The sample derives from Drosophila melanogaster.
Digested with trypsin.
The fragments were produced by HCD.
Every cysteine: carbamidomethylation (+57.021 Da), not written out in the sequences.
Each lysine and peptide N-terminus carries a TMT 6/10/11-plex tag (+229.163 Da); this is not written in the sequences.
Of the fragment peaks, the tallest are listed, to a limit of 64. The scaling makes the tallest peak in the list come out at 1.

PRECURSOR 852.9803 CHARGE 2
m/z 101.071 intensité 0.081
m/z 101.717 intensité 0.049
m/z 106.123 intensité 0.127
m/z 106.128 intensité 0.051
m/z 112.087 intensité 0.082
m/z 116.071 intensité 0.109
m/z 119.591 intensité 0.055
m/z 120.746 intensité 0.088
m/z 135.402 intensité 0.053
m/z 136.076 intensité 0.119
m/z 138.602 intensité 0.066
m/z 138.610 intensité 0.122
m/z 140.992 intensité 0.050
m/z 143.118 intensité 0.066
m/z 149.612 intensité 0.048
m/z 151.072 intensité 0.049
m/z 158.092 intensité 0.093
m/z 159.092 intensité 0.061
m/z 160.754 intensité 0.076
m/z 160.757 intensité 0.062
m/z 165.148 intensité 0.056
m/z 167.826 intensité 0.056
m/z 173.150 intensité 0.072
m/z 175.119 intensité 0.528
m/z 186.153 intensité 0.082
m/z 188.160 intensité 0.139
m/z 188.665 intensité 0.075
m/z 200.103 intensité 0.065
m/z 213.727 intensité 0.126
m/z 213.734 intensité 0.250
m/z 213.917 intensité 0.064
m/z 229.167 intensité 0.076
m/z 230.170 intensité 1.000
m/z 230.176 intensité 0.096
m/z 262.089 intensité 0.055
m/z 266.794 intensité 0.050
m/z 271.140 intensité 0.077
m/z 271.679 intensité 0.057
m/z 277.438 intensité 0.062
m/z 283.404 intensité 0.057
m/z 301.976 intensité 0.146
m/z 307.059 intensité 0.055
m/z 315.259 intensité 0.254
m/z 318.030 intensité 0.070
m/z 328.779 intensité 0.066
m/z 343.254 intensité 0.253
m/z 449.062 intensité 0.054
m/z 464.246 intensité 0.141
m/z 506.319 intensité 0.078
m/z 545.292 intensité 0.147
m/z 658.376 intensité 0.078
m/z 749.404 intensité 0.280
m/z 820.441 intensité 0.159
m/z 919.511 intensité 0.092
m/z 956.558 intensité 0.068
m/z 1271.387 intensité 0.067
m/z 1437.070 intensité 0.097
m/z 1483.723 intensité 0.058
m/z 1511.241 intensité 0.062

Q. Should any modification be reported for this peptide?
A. Nope.

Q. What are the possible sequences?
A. LYQDAVQAALLDR (very high, 99%)

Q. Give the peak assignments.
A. imm Q (101.071); imm R-NH3 (112.087); imm Y (136.076); y1-NH3 (158.092); y1 (175.119); intact tag (230.170); QAA internal (271.140); a1 (315.259); b1 (343.254); b2 (506.319); b4 (749.404); b5 (820.441); b6 (919.511); y9 (956.558)

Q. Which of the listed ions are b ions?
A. b1, b2, b4, b5 and b6.

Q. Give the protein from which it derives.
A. Protein arginine N-methyltransferase 5 (csul, Q9U6Y9), residues 312 to 324; it is shared, with other genes numbering 1.